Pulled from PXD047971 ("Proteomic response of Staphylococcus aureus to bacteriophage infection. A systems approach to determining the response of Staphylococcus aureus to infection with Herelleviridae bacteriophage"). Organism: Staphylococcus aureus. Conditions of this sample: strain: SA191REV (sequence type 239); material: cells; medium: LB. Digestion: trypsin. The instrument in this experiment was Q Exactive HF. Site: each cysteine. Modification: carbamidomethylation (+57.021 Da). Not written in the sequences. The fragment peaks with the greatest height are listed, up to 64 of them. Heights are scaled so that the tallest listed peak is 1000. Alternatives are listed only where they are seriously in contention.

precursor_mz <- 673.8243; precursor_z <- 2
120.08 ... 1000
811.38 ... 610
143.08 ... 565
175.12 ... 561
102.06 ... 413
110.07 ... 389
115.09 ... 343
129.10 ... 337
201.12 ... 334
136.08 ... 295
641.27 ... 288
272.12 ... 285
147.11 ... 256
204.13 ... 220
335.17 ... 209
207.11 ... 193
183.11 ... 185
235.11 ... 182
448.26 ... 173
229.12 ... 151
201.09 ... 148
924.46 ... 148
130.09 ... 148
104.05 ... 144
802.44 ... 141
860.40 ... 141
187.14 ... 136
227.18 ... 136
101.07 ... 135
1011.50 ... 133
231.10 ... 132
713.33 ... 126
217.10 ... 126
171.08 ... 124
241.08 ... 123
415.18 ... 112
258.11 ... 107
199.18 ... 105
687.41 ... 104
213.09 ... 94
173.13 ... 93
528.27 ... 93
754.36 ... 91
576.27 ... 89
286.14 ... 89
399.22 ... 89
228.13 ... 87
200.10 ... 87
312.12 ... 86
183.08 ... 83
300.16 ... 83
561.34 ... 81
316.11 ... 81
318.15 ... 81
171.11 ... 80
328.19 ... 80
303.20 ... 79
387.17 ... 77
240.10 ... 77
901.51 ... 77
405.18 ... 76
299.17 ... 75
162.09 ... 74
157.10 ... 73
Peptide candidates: {"FSTSIGLGMYDR": 0.99}
Modified residues: none
Molecular formula: C59H91N15O19S
Monoisotopic mass: 1345.6336 Da
Explained intensity: 35%
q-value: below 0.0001
Protein match: Aerobic glycerol-3-phosphate dehydrogenase (glpD, Q99UH2)
Protein positions: 116-127
Neutral mass: 1345.634 Da
Fragment annotation: imm(M) = 104.05, imm(F) = 120.08, imm(Y) = 136.08, y1 = 175.12, a2 = 207.11, b2-H2O = 217.10, internal-GLG = 228.13, b2 = 235.11, b3-H2O = 318.15, b4-H2O = 405.18, y5 = 641.27, y6 = 754.36, y7 = 811.38, y8 = 924.46, y9 = 1011.50
Probable second peptide in the scan: AAEVEADVILMGK [z=2] - b2 = 143.08, y1 = 147.11, y2 = 204.13, b3 = 272.12, y3 = 335.17, y4 = 448.26, y5 = 561.34